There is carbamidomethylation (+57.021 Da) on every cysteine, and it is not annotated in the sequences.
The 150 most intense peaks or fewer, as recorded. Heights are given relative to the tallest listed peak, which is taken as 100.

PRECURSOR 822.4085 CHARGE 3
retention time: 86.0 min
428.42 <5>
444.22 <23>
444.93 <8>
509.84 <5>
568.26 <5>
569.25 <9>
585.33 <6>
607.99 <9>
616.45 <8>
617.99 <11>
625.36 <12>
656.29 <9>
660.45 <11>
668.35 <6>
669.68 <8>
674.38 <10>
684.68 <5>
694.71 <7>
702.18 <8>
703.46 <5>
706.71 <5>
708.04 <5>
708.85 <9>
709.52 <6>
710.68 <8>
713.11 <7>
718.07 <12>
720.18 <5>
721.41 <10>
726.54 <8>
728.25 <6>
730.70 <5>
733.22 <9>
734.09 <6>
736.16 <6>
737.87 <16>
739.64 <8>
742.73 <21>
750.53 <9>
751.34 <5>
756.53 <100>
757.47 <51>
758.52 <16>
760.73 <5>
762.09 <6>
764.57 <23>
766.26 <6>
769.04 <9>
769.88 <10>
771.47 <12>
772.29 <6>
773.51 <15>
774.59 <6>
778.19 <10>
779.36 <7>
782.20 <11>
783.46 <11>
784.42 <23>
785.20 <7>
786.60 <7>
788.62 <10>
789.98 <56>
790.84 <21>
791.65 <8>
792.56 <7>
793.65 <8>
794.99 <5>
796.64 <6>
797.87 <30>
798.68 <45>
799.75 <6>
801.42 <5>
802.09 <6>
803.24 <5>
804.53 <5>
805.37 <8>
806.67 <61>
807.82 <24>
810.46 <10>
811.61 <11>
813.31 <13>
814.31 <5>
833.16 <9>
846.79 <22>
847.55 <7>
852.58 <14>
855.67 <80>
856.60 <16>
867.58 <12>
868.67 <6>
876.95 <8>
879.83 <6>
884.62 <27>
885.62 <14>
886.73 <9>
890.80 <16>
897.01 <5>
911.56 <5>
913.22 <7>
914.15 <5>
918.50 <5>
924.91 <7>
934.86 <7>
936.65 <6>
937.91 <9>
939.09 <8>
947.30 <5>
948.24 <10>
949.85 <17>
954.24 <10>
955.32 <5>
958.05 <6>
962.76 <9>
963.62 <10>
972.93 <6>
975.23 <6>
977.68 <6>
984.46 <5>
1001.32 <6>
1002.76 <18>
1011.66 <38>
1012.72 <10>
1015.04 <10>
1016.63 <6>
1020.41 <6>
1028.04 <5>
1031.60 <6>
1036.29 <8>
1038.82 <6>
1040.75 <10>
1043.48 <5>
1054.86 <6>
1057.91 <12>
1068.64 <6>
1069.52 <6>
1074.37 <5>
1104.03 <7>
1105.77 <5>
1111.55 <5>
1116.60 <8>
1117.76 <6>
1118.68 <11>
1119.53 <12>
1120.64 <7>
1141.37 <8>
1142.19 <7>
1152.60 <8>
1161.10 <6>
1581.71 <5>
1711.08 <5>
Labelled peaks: 444.22 y4, 756.53 y7 +PSQ, 884.62 y8 +Q, 1031.60 y9 +F, 1118.68 y10 +S, 616.45 y11(2+) +L, 949.85 y18(2+), 1057.91 y20(2+) +SE, 1141.37 y21(2+) +S(+79.97), 568.26 b5, 625.36 b6 +G, 852.58 b8 +AR, 1020.41 b10 +PA, 1119.53 b11 +V, 617.99 b12(2+) +D, 718.07 b14(2+) +LS, 1581.71 b15 +F, 855.67 b16(2+) +Q, 1011.66 b19(2+) +PSQ, 1116.60 b21(2+) +PL, 867.58 y8-NH3, 742.73 b15-H3PO4(2+), 806.67 b16-H3PO4(2+), 962.76 b19-H3PO4(2+), 798.68 y15-H2O(2+) or y22(3+), 789.98 parent-H3PO4(3+), 757.47 y7+i, 868.67 y8-NH3+i, 1120.64 b11+i
Possible peptides:
#1 AIS(+79.97)SEGARPAVDLSFQPSQPLSK: 0.50
#2 AISS(+79.97)EGARPAVDLSFQPSQPLSK: 0.50
The doubt is over which residue is modified.
From protein: Tuberin (Tsc2, Q61037)

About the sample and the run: Sample source (organism): Mus musculus. Hearts ground in liquid nitrogen, lysed in 8 M urea, reduced, alkylated and trypsin-digested, then desalted on tC18. Phosphopeptides enriched by Fe-IMAC; nanoLC C18 90 min gradient on an Orbitrap Velos, top-20 CID data-dependent acquisition. The sample: material: heart; extract: phosphopeptide enrichment (Fe-IMAC); method: LTQ Orbitrap Velos, CID ion trap MS/MS. Digestion of the proteins employed trypsin. Spectra were acquired by CID fragmentation. MS2 resolution: low (0.5 m/z tolerance).